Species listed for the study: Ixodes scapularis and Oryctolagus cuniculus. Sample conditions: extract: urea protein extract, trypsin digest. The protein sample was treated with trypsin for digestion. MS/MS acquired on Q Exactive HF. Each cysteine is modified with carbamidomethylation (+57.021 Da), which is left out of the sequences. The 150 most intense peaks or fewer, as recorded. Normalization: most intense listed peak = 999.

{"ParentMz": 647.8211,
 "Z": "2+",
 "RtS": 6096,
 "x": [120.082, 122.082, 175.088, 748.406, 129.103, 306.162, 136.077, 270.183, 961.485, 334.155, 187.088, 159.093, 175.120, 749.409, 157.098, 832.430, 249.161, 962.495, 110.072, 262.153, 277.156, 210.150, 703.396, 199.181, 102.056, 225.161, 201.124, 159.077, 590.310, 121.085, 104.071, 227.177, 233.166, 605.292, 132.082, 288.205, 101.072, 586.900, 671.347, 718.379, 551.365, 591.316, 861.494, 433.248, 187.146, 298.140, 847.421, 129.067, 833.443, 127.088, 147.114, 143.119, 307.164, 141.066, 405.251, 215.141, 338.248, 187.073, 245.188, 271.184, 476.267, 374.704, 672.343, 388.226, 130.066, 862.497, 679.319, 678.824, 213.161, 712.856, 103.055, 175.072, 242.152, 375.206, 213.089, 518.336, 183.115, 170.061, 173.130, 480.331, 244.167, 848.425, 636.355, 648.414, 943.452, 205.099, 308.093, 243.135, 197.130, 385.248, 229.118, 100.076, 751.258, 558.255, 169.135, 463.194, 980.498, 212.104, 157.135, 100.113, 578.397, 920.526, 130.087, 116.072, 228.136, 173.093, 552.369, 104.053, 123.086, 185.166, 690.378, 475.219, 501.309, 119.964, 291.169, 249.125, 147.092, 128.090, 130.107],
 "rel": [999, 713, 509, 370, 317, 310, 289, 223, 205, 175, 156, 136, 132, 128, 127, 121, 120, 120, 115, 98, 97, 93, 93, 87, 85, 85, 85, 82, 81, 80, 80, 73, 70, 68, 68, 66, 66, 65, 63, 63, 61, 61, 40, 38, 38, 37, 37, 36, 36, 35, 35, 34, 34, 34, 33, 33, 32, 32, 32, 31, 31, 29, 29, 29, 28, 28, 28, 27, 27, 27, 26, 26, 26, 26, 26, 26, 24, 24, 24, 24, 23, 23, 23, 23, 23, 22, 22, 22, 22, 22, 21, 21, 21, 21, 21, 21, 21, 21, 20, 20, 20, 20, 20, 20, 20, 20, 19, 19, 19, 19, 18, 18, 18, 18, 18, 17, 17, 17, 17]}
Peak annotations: 175.120 = y1 +R | 306.162 = y2 +M | 476.267 = y4 +AV | 590.310 = y5 +N | 703.396 = y6 +L | 832.430 = y7 +E | 961.485 = y8 +E | 334.155 = b2 +FW | 463.194 = b3 +E | 943.452 = y8-H2O | 558.255 = int WEEL | 102.056 = imm E | 104.053 = imm M | 120.082 = imm F | 159.093 = imm W | 121.085 = imm F 13C | 307.164 = y2 13C | 591.316 = y5 13C | 962.495 = y8 13C
Candidate peptides:
1. FWEELNAVMR: high
Mods: none; Molecular formula: C59H87N15O16S; Calculated monoisotopic mass: 1293.6176 Da; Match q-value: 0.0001; Order not shown by the fragments: F1-W2, A7-V8